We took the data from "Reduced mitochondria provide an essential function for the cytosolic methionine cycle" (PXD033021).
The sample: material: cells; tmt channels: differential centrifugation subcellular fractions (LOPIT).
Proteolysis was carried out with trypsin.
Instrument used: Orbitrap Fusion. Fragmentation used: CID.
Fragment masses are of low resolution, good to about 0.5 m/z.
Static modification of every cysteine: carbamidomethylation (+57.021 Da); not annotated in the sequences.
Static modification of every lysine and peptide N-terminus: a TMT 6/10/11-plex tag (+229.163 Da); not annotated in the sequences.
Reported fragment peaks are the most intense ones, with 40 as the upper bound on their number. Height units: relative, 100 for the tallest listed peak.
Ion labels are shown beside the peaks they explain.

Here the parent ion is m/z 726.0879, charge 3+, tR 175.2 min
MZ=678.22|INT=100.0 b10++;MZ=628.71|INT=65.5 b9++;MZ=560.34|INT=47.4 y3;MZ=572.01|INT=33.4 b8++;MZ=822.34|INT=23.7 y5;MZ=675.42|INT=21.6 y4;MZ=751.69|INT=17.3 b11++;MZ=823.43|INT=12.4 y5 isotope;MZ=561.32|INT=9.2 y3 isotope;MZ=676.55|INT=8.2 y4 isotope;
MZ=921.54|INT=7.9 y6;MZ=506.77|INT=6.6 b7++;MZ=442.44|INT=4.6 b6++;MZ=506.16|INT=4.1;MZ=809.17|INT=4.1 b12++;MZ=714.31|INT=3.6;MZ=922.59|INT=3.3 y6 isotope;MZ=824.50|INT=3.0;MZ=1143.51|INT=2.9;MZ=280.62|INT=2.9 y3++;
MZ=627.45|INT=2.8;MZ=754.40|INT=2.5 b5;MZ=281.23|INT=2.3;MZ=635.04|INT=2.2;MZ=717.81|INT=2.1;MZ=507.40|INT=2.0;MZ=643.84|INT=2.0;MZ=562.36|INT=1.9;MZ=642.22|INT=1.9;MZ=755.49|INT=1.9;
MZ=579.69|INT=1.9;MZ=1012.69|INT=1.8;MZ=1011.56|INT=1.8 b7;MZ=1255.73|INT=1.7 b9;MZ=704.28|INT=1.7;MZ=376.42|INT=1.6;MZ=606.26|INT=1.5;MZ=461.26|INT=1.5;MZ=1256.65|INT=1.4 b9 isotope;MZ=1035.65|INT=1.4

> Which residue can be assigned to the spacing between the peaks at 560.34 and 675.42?
The observed gap, 115.08, agrees with the residue mass of aspartate (D), 115.03.

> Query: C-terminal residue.
Lysine, written K.

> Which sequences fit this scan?
AINLLEQMLVFDPSK
Est. probability: 0.99

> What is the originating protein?
Mitogen-activated protein kinase (PAPYR_4431, A0ABQ8UNS7), residues 283 to 297.

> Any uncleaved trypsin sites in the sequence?
No missed sites.